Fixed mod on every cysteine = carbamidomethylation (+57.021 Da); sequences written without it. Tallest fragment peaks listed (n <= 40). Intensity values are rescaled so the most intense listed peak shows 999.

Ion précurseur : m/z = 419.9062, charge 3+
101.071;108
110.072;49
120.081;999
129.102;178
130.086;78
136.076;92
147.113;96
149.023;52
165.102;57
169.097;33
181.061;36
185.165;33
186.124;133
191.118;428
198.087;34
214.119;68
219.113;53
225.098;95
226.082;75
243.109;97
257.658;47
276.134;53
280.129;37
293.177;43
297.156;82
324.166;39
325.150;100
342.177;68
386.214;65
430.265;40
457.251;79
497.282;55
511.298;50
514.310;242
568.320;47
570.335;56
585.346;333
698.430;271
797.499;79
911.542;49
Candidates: {"AFQNVIAPRNK": "99%"}
Molecular formula: C56H92N18O15; Calculated monoisotopic mass: 1256.6990 Da; Intensity explained: 77%; Backbone bonds with an ion: 7 of 10; From protein: N-acetylglucosamine-6-sulfatase (Gns, Q8BFR4); Location: 239-249; Measured neutral mass: 1256.697 Da
Peak identities:
101.071;108 immonium Q
110.072;49 ?
120.081;999 immonium F
129.102;178 y1-H2O
130.086;78 y1-NH3
136.076;92 ?
147.113;96 y1
149.023;52 ?
165.102;57 ?
169.097;33 AP internal
181.061;36 ?
185.165;33 ?
186.124;133 NV-CO internal
191.118;428 a2
198.087;34 ?
214.119;68 NV internal
219.113;53 b2
225.098;95 ?
226.082;75 ?
243.109;97 QN internal
257.658;47 y4^2
276.134;53 FQ internal
280.129;37 ?
293.177;43 y5^2
297.156;82 ?
324.166;39 ?
325.150;100 ?
342.177;68 QNV internal
386.214;65 ?
430.265;40 ?
457.251;79 ?
497.282;55 y4-NH3
511.298;50 ?
514.310;242 y4
568.320;47 y5-NH3
570.335;56 ?
585.346;333 y5
698.430;271 y6
797.499;79 y7
911.542;49 y8

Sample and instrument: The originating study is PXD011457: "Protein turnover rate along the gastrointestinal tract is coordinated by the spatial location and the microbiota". Material from Mus musculus was analysed. Recorded for this sample: fraction: SAX fraction pH 11. Cleaved with trypsin. Method used for fragmentation: HCD.